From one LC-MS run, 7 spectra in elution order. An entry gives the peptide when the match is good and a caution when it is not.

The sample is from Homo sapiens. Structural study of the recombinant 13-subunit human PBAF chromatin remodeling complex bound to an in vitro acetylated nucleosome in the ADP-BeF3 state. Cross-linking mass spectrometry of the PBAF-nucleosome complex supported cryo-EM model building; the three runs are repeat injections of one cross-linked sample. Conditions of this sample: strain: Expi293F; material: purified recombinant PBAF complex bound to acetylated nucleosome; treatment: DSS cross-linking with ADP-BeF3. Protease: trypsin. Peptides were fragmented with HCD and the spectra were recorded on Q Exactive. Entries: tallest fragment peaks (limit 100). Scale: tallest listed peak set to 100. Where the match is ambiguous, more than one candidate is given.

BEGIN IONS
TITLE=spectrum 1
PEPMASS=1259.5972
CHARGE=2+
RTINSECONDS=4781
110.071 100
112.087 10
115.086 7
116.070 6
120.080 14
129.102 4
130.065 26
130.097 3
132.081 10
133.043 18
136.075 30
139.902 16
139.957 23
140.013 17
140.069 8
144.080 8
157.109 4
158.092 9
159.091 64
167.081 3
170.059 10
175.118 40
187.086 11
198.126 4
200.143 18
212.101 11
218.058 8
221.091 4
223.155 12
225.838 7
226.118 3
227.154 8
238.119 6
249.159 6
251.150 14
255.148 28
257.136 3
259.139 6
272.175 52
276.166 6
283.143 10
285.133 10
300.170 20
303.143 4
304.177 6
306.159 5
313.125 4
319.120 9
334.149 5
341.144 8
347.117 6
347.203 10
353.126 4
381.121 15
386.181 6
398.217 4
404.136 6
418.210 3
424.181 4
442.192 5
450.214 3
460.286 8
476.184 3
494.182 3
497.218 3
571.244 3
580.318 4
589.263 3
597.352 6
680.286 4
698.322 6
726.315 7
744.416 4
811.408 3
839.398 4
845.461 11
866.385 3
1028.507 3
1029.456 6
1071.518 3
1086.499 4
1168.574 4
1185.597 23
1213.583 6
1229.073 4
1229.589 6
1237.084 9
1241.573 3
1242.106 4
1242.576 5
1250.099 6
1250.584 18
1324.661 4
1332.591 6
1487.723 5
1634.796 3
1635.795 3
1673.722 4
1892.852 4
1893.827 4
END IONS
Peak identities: {"y1 +R": 175.118, "y2 +T": 276.166, "y3 +A": 347.203, "y4 +L": 460.286, "y6 +FH": 744.416, "y7 +T": 845.461, "y10 +PNE": 1185.597, "b2 +WL": 300.170, "b5 +YGC[Carbamidomethyl]": 680.286, "b9": 1332.591, "b15^2": 1029.456, "y1-H2O": 157.109, "y1-NH3": 158.092, "y2-NH3": 259.139, "y5-NH3": 580.318, "y9-NH3": 1071.518, "y10-NH3": 1168.574, "y11-NH3": 1324.661, "y12-NH3": 1487.723, "y13-NH3": 1634.796, "a2": 272.175, "prec-H2O^2": 1250.099, "prec-NH3^2": 1250.584, "int PN": 212.101, "int GC[Carbamidomethyl]": 218.058, "int YG": 221.091, "int HL-CO": 223.155, "int HL": 251.150, "int FH": 285.133, "int C[Carbamidomethyl]W-CO": 319.120, "int PNE": 341.144, "int C[Carbamidomethyl]W": 347.117, "int YGC[Carbamidomethyl]": 381.121, "int TFH": 386.181, "int FHL": 398.217, "int GC[Carbamidomethyl]W": 404.136, "int PNET": 442.192, "int C[Carbamidomethyl]WF": 494.182, "int WFY": 497.218, "int PNETF": 589.263, "int PNETFH": 726.315, "imm. H": 110.071, "imm. R-NH3": 112.087, "imm. F": 120.080, "imm. C(cam)": 133.043, "imm. Y": 136.075, "imm. W": 159.091, "y13-NH3 M+1": 1635.795}
Sequence: WLYGC[Carbamidomethyl]WFYRPNETFHLATR with an M+1 precursor (confidence 99%)
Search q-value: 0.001
Protein's organism: Homo sapiens
Measured neutral mass: 2517.180 Da (M+1 peak)

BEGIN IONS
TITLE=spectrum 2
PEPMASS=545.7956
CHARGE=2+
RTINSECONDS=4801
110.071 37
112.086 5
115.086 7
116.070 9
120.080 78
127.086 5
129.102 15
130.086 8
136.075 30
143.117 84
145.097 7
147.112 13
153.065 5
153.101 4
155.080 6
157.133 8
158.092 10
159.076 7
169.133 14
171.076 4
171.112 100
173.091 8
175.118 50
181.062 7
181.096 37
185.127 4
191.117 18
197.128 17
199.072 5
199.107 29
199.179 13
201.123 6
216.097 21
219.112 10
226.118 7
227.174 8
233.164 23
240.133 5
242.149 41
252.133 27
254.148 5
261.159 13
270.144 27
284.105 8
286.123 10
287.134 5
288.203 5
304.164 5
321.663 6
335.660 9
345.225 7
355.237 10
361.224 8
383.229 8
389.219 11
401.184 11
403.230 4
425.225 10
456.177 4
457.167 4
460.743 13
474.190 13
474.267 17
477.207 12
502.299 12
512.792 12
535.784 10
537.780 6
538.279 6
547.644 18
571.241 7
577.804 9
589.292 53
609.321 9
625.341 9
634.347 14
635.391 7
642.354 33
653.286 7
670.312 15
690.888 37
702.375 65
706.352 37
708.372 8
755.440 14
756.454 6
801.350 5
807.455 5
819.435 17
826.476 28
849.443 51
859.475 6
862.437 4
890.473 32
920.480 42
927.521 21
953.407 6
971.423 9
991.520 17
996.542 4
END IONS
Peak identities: {"y1 +R": 175.118, "y2 +L": 288.203, "y3 +E[Carbamidomethyl]": 474.267, "y4 +D": 589.292, "y5 +L": 702.375, "y6 +F": 849.443, "y6^2": 425.225, "y7 +A": 920.480, "y7^2": 460.743, "b2 +GL": 171.112, "b3 +A": 242.149, "b4 +F": 389.219, "b5 +L": 502.299, "y1-NH3": 158.092, "b2-H2O": 153.101, "a2": 143.117, "a4": 361.224, "imm. R-NH3": 112.086, "imm. F": 120.080}
Sequence: GLAFLDE[Carbamidomethyl]LR (confidence 70%); alternatively anything else (confidence 30%)
Measured neutral mass: 1089.577 Da

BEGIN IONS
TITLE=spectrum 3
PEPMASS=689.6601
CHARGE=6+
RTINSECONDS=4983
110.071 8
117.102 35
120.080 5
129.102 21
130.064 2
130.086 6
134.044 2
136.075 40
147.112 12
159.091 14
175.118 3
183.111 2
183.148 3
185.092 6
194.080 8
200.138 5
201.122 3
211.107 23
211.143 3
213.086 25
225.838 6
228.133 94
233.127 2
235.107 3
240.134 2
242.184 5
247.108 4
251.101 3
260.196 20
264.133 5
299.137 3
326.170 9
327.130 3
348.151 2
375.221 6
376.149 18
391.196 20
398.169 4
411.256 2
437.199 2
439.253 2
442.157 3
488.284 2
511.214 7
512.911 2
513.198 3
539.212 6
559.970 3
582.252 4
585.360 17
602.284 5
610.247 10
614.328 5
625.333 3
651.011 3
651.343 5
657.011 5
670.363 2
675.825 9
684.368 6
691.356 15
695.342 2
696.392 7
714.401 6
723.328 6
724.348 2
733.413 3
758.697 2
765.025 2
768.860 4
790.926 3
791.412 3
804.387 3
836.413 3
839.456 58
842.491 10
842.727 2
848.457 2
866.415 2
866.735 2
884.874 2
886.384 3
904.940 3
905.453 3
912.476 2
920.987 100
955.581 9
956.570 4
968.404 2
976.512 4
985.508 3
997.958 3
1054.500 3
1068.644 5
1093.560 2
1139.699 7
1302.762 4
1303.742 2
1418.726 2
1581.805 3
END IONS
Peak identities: {"y1 +R": 175.118, "y4 +AIE": 488.284, "y5 +H": 625.333, "y10^2": 602.284, "y11^2 +F": 675.825, "y12^2 +W": 768.860, "y12^3": 512.911, "y13^2 +A": 804.387, "b2 +N[Deamidated]P": 213.086, "b15^2": 884.874, "b17^2 +II": 997.958, "b18^2 +I": 1054.500, "b22^3": 842.727, "b23^3 +A": 866.415, "a2": 185.092, "imm. H": 110.071, "imm. F": 120.080, "imm. Y": 136.075, "imm. W": 159.091}
Sequence: N[Deamidated]PDLHEDNVTEQTHHIIIPSYAAWFDYNSVHAIER (confidence 55%); alternatively NPDLHEDN[Deamidated]VTEQTHHIIIPSYAAWFDYNSVHAIER (confidence 20%); alternatively anything else (confidence 25%)
Same sequence; the site is what is uncertain.
Measured neutral mass: 4131.917 Da

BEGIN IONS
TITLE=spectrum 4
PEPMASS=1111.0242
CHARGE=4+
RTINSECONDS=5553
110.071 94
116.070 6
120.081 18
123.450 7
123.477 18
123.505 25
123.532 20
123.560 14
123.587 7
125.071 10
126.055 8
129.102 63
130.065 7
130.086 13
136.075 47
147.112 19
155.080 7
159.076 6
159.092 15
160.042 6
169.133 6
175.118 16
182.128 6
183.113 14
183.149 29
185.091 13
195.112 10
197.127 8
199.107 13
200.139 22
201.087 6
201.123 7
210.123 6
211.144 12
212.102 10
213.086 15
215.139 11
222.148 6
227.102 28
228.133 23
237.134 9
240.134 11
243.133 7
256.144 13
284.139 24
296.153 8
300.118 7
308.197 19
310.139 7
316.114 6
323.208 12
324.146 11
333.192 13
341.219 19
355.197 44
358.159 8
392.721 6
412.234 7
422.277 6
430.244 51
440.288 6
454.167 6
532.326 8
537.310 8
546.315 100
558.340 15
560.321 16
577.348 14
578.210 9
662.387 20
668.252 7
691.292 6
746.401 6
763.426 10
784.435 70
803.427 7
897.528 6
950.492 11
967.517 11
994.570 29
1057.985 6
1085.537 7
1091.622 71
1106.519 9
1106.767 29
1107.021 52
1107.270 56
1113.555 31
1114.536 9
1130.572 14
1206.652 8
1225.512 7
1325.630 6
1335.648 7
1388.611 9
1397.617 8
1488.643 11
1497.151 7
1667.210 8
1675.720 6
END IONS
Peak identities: {"y1 +K": 147.112, "y2 +W": 333.192, "y3 +P": 430.244, "y4 +K": 558.340, "y6 +PE": 784.435, "y6^2": 392.721, "y7 +I": 897.528, "y8 +P": 994.570, "y9 +P": 1091.622, "y9^2": 546.315, "y10 +D": 1206.652, "b2 +QV": 228.133, "b3 +L": 341.219, "b4 +V": 440.288, "b5 +H": 577.348, "b6 +W": 763.426, "b8 +GF": 967.517, "b9 +Y": 1130.572, "b25^2": 1497.151, "b28^2 +IED": 1675.720, "y1-H2O": 129.102, "y1-NH3": 130.086, "y3-H2O": 412.234, "y9-H2O^2": 537.310, "b2-H2O": 210.123, "b3-H2O": 323.208, "b4-H2O": 422.277, "b5-NH3": 560.321, "b6-NH3": 746.401, "b7-NH3": 803.427, "b8-NH3": 950.492, "b9-NH3": 1113.555, "b11-NH3": 1325.630, "b23-NH3^2": 1388.611, "b25-NH3^2": 1488.643, "b28-NH3^2": 1667.210, "a2": 200.139, "prec-H2O^4": 1106.519, "prec-NH3^4": 1106.767, "int PI-CO": 183.149, "int PD-CO": 185.091, "int PP": 195.112, "int PE-CO": 199.107, "int AE": 201.087, "int PI": 211.144, "int PD": 213.086, "int EI-CO": 215.139, "int PE": 227.102, "int VH": 237.134, "int EI": 243.133, "int PW-CO": 256.144, "int PW": 284.139, "int HW-CO": 296.153, "int PDS": 300.118, "int PPI": 308.197, "int DPP": 310.139, "int DAE": 316.114, "int HW": 324.146, "int PEK": 355.197, "int IED": 358.159, "int HSND": 454.167, "int PDSYD": 578.210, "int PPIPEK": 662.387, "imm. H": 110.071, "imm. F": 120.081, "imm. Y": 136.075, "imm. W": 159.092, "prec-NH3^4 M+1": 1107.021, "prec-NH3^4 M+2": 1107.270}
Sequence: QVLVHWGFYPDSYDTW[Dioxidation]VHSNDVDAEIEDPPIPEKPWK (confidence 30%); alternatively anything else (confidence 70%)
Measured neutral mass: 4440.068 Da

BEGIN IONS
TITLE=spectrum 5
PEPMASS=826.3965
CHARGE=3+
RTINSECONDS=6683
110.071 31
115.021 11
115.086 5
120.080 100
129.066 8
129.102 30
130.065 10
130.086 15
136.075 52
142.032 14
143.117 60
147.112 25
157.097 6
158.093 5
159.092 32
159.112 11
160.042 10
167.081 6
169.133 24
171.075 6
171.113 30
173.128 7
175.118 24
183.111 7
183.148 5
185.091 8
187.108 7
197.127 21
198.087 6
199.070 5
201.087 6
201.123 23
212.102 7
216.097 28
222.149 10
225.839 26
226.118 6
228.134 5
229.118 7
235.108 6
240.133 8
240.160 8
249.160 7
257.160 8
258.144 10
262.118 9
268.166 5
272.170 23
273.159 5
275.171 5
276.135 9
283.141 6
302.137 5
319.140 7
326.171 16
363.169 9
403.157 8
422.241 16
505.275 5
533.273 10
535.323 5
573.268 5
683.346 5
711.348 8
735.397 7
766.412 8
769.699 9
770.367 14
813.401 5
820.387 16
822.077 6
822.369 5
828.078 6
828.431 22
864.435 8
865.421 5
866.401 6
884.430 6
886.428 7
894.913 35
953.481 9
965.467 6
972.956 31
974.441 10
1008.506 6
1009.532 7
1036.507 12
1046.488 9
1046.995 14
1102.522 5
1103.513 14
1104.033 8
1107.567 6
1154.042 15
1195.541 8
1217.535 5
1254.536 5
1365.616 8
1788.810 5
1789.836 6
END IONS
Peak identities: {"y1 +K": 147.112, "y2 +Q": 275.171, "y3 +F": 422.241, "y4 +I": 535.323, "y4^2": 268.166, "y6 +AE": 735.397, "y7 +E": 864.435, "y9 +SE[Cation:Na]": 1102.522, "y10 +D": 1217.535, "y15": 1788.810, "y15^2": 894.913, "y17^2 +GV": 972.956, "y18^2 +F": 1046.488, "y19^2 +N": 1103.513, "y20^2 +T": 1154.042, "y20^3": 769.699, "b2 +AV": 171.113, "b5 +TNF": 533.273, "y1-H2O": 129.102, "y1-NH3": 130.086, "y2-H2O": 257.160, "y2-NH3": 258.144, "b6-NH3": 573.268, "a2": 143.117, "a5": 505.275, "prec-H2O^3": 820.387, "int NFG": 319.140, "int PVE": 326.171, "imm. F": 120.080, "y18^2 M+1": 1046.995}
Sequence: AVTNFGVPVEVFDSEEAEIFQK with a sodium ion in place of a proton (+21.982 Da); the site is not settled (confidence 90%)
Protein's organism: Homo sapiens
Measured neutral mass: 2476.168 Da

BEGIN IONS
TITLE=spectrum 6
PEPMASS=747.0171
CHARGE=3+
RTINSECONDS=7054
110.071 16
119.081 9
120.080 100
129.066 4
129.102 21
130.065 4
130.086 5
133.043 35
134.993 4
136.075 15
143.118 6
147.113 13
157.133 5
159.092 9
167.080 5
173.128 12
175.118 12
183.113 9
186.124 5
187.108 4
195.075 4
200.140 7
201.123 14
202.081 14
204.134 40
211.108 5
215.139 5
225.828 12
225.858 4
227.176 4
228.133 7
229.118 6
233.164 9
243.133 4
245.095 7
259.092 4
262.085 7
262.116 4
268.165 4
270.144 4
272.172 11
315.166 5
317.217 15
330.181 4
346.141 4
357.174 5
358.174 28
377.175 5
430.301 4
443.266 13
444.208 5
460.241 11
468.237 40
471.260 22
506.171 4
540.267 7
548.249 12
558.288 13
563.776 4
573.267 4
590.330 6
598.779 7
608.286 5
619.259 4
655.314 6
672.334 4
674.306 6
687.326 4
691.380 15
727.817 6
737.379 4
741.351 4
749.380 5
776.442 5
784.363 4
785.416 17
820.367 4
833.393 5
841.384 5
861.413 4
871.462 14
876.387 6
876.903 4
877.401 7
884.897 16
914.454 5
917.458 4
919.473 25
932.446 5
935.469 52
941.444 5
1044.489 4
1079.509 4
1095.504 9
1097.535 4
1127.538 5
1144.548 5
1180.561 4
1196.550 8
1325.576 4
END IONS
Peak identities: {"y1 +K": 147.113, "y2 +G": 204.134, "y3 +L": 317.217, "y4 +I": 430.301, "y5 +C[Carbamidomethyl]": 590.330, "y6 +T": 691.380, "y8 +PM[Oxidation]": 935.469, "y8^2": 468.237, "y9 +C[Carbamidomethyl]": 1095.504, "y9^2": 548.249, "y10 +T": 1196.550, "y10^2": 598.779, "y11 +E": 1325.576, "y12^2 +E": 727.817, "y13^2 +L": 784.363, "y14^2 +N": 841.384, "y15^2 +S": 884.897, "y16^2 +L": 941.444, "b2 +[Glu->pyro-Glu]-EV": 211.108, "b3 +F": 358.174, "b4 +L": 471.260, "b5 +S": 558.288, "b6 +N": 672.334, "b7 +L": 785.416, "b8 +E": 914.454, "b10 +ET": 1144.548, "y1-H2O": 129.102, "y1-NH3": 130.086, "y2-H2O": 186.124, "y2-NH3": 187.108, "y8-H2O": 917.458, "y15-NH3^2": 876.387, "y16-H2O^2": 932.446, "b6-NH3": 655.314, "b10-NH3": 1127.538, "a2": 183.113, "a3": 330.181, "a4": 443.266, "prec-NH3^3": 741.351, "int LS-CO": 173.128, "int NL-CO": 200.140, "int LS": 201.123, "int SN": 202.081, "int LE-CO": 215.139, "int IL": 227.176, "int NL": 228.133, "int LE": 243.133, "int PM[Oxidation]": 245.095, "int EE": 259.092, "int TC[Carbamidomethyl]": 262.085, "int LSN": 315.166, "int PM[Oxidation]T": 346.141, "int NLE": 357.174, "int SNLE": 444.208, "int TC[Carbamidomethyl]PM[Oxidation]": 506.171, "int PM[Oxidation]TC[Carbamidomethyl]I": 619.259, "imm. F": 120.080, "imm. C(cam)": 133.043}
Sequence: [Glu->pyro-Glu]-EVFLSNLEETC[Carbamidomethyl]PM[Oxidation]TC[Carbamidomethyl]ILGK (confidence 65%); alternatively anything else (confidence 35%)
Measured neutral mass: 2238.029 Da

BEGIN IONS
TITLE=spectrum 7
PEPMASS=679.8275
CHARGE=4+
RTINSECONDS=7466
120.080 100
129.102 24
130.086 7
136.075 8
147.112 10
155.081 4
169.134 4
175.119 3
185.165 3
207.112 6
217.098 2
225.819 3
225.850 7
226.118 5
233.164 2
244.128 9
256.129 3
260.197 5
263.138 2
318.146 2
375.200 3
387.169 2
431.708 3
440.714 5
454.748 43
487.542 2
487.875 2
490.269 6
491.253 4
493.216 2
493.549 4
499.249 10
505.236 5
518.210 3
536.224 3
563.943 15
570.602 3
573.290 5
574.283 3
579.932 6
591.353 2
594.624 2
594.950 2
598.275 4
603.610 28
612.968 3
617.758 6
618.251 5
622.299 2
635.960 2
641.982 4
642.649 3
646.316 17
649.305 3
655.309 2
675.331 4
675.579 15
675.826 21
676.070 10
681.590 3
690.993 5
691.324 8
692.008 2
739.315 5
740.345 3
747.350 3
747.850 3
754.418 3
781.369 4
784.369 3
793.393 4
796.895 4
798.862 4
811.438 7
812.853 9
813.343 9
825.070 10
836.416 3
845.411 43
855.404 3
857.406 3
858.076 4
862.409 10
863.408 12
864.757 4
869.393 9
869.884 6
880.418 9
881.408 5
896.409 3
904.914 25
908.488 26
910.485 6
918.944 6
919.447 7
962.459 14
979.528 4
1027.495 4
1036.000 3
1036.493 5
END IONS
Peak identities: {"y1 +K": 147.112, "y2 +I": 260.197, "y5 +SMI": 591.353, "y6 +Y": 754.418, "y7 +G": 811.438, "y8 +P": 908.488, "y8^2": 454.748, "y9 +A": 979.528, "y9^2": 490.269, "y13^2": 747.350, "y14^2 +V": 796.895, "y15^2 +P": 845.411, "y16^2 +F": 918.944, "y17^2 +S": 962.459, "y18^2 +F": 1036.000, "b2 +KD": 244.128, "b5 +PSA": 499.249, "b6 +F": 646.316, "b7 +F": 793.393, "b8 +S": 880.418, "b8^2": 440.714, "b9 +F": 1027.495, "b13^2": 739.315, "b14^2 +F": 812.853, "b15^2 +I": 869.393, "b16^2 +A": 904.914, "y1-H2O": 129.102, "y1-NH3": 130.086, "y15-H2O^2": 836.416, "b2-H2O": 226.118, "b8-H2O": 862.409, "b8-H2O^2": 431.708, "b9-H2O^2": 505.236, "b16-NH3^2": 896.409, "prec-H2O^4": 675.331, "prec-NH3^4": 675.579, "int PG": 155.081, "int PSA": 256.129, "int PGY": 318.146, "int PGYSMI": 649.305, "imm. F": 120.080, "imm. Y": 136.075, "prec-NH3^4 M+1": 675.826, "y13^2 M+1": 747.850, "y16^2 M+1": 919.447, "y18^2 M+1": 1036.493}
Sequence: KDPSAFFSFPVTDFIAPGYSMIIK + a calcium ion in place of two protons (+37.947 Da) (site open) (confidence 90%)
Protein's organism: Homo sapiens
Measured neutral mass: 2715.281 Da